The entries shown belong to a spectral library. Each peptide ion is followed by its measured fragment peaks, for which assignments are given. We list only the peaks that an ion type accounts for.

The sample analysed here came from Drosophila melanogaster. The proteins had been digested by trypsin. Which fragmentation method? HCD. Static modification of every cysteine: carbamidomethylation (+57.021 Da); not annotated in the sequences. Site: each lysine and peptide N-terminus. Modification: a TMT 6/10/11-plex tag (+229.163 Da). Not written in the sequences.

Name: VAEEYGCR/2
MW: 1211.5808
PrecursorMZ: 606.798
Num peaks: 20
112.0873 9 immonium R-NH3
133.0432 10 immonium C(cam)
136.0758 30 immonium Y
158.0925 14 y(1)-NH3
175.1190 29 y(1)
230.1704 100 whole tag
301.2433 13 a(1)
318.1230 13 y(2)-NH3
329.2386 15 b(1)
330.1294 8 int. AEE
375.1445 12 y(3)-NH3
400.2757 12 b(2)
501.3226 6 a(3)
529.3190 23 b(3)
538.2076 8 y(4)-NH3
555.2338 11 y(4)
630.3655 8 a(4)
658.3608 25 b(4)
821.4260 4 b(5)
884.3580 7 y(7)
ID confidence: 0.99

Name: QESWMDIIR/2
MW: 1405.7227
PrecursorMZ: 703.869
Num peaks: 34
104.0533 10 immonium M
112.0872 6 immonium R-NH3
158.0926 22 y(1)-NH3
159.0918 67 immonium W
175.1191 100 y(1)
199.1806 20 int. II-CO
227.1754 6 int. II
230.1704 74 whole tag
246.1239 8 int. SW-CO
247.0747 8 int. MD
271.1765 24 y(2)-NH3
274.1186 20 int. SW
288.2031 17 y(2)
330.2337 30 a(1)
358.2285 36 b(1)
360.1589 7 int. MDI
384.2604 5 y(3)-NH3
401.2870 68 y(3)
433.1541 17 int. WMD
459.2762 17 a(2)
487.2714 33 b(2)
516.3143 5 y(4)
520.1866 7 int. SWMD
546.3091 5 a(3)
556.2932 11 b(3)-H2O
574.3036 35 b(3)
647.3541 4 y(5)
732.3874 13 a(4)
742.3741 5 b(4)-H2O
760.3829 30 b(4)
833.4338 4 y(6)
891.4235 4 b(5)
920.4651 11 y(7)
1006.4503 51 b(6)
ID confidence: 0.99